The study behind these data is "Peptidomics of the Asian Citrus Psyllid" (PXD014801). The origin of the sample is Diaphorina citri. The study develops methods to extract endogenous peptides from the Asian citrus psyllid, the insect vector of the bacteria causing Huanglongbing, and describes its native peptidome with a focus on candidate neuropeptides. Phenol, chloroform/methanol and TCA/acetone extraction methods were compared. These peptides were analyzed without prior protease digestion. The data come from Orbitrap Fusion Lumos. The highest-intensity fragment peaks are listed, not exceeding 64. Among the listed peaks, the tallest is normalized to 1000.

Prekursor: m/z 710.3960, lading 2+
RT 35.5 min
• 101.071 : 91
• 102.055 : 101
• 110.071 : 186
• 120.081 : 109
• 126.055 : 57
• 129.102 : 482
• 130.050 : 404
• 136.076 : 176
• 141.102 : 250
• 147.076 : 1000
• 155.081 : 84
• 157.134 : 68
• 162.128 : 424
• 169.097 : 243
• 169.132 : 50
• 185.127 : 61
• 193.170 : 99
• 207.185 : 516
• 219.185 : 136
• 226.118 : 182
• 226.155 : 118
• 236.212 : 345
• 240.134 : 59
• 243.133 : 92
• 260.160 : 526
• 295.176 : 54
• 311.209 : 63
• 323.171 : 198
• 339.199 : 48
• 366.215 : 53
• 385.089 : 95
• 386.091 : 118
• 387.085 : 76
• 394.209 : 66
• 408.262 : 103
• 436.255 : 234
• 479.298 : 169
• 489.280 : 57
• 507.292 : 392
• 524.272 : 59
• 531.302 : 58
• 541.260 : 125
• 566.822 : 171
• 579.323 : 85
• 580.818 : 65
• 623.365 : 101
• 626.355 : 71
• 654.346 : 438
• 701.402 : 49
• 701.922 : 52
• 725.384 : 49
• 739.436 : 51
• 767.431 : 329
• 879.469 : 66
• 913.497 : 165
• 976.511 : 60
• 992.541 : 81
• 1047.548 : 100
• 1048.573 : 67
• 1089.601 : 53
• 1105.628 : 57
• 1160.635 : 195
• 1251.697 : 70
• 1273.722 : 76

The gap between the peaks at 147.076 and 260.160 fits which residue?
Gap: 113.084 | Match: leucine or isoleucine (L/I) | Residue mass: 113.084

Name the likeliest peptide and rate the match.
APGPALPKEDALLQ, very high

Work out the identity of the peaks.
ion	m/z
Q immonium	101.07
E immonium	102.06
y1-NH3	130.05
a2	141.10
y1	147.08
PG internal	155.08
AL-CO internal	157.13
b2	169.10
AL internal	185.13
b3	226.12
PK internal	226.16
y2-NH3	243.13
y2	260.16
a4	295.18
b4	323.17
a5	366.22
b5	394.21
PGPAL internal	436.26
a6	479.30
b6-H2O	489.28
b6	507.29
b11++	524.27
PKEDA internal	541.26
b12++	580.82
y12++	626.36
PKEDAL internal	654.35
y8	913.50
b10	976.51
b11	1047.55
b12	1160.64
y12	1251.70
b13	1273.72

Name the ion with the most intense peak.
m/z 147.076, ion y1, the last residue (Q), charge 1+.

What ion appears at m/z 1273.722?
mz=1273.722; ion=b13; description=the first 13 residues (APGPALPKEDALL), charge 1+

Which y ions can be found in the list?
y1, y2, y8 and y12.